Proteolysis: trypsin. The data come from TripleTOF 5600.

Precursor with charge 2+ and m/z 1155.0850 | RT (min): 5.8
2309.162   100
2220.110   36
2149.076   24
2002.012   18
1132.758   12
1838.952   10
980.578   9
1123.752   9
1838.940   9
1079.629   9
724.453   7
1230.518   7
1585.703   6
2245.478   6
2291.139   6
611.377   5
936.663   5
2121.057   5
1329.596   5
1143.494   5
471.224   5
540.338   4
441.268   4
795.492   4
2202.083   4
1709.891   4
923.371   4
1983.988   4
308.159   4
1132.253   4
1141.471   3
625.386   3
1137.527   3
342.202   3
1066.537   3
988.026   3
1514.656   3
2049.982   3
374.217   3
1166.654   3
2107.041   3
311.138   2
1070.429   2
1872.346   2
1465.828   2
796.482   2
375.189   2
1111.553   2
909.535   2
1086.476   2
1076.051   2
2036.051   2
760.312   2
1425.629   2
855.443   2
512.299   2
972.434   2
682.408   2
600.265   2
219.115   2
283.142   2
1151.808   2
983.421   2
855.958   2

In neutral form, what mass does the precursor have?
2308.155 Da. Working: subtract the proton mass 1.00728 from the m/z, then multiply by 2.

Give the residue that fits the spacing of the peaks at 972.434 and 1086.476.
The spacing comes out at 114.042. That corresponds to asparagine (N), residue mass 114.043.

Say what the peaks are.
[(308.159, "y3"), (471.224, "y4"), (600.265, "y5"), (972.434, "y8"), (1086.476, "y9"), (1143.494, "y10"), (1230.518, "y11"), (1329.596, "y12"), (1514.656, "y14"), (1585.703, "y15"), (342.202, "b3"), (441.268, "b4"), (540.338, "b5"), (611.377, "b6"), (724.453, "b7"), (795.492, "b8"), (909.535, "b9"), (980.578, "b10"), (1079.629, "b11"), (1465.828, "b15"), (1709.891, "b17"), (855.443, "b17 2+"), (1838.952, "b18"), (2002.012, "b19"), (2149.076, "b20"), (2220.110, "b21"), (1983.988, "b19-H2O"), (1066.537, "b20-NH3 2+"), (2202.083, "b21-H2O"), (2309.162, "precursor"), (283.142, "YF-CO internal"), (311.138, "YF internal")]

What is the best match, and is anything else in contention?
LVEVVAIANAVSGNKDEEYFAA - firm